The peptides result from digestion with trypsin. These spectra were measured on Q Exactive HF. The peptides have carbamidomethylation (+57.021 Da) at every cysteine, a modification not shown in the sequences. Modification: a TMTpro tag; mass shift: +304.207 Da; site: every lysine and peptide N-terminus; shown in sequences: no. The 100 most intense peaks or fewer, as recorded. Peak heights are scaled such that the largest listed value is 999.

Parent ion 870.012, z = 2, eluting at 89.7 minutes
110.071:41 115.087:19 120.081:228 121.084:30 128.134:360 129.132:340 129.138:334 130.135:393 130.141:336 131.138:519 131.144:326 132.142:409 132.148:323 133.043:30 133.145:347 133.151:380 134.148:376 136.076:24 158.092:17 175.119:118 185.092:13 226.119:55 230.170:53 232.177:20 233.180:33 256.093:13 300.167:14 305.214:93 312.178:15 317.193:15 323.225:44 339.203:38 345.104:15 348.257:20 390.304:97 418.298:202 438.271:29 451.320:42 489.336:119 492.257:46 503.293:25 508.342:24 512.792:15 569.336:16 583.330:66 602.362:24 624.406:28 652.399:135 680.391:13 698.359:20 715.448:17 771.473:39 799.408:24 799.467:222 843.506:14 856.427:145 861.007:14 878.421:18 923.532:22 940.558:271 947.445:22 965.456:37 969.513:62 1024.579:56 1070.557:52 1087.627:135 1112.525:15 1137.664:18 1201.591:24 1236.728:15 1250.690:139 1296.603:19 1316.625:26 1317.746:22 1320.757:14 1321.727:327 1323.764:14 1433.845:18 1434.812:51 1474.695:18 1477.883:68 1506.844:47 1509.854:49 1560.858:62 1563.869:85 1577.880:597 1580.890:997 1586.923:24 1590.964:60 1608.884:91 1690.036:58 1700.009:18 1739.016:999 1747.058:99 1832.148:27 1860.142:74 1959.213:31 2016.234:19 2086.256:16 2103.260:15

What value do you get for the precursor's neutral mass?
Multiplying (m/z − 1.00728) by 2 gives a neutral mass of 1738.009 Da.

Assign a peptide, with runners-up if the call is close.
  IAYFPQIVSVAAR	0.99

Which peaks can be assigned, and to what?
[(175.12, "y1 +R"), (317.19, "y3 +AA"), (503.29, "y5 +SV"), (602.36, "y6 +V"), (715.45, "y7 +I"), (843.51, "y8 +Q"), (940.56, "y9 +P"), (1087.63, "y10 +F"), (1250.69, "y11 +Y"), (1321.73, "y12 +A"), (418.30, "b1 +I"), (489.34, "b2 +A"), (652.40, "b3 +Y"), (799.47, "b4 +F"), (1024.58, "b6 +PQ"), (1137.66, "b7 +I"), (1236.73, "b8 +V"), (1323.76, "b9 +S"), (158.09, "y1-NH3"), (300.17, "y3-NH3"), (923.53, "y9-NH3"), (390.30, "a1"), (624.41, "a3"), (771.47, "a4"), (861.01, "parent-H2O++"), (1739.02, "parent"), (339.20, "internal PQI"), (438.27, "internal PQIV"), (120.08, "imm(F)"), (136.08, "imm(Y)"), (305.21, "intact tag"), (128.13, "reporter"), (129.13, "reporter"), (129.14, "reporter"), (130.14, "reporter"), (130.14, "reporter"), (131.14, "reporter"), (131.14, "reporter"), (132.14, "reporter"), (132.15, "reporter"), (133.15, "reporter"), (133.15, "reporter"), (134.15, "reporter"), (121.08, "imm(F) M+1")]

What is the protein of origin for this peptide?
Isochorismatase domain containing 2A (Isoc2a, A0A8I6GL72), residues 31 to 43.

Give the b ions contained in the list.
b1, b2, b3, b4, b6, b7, b8 and b9.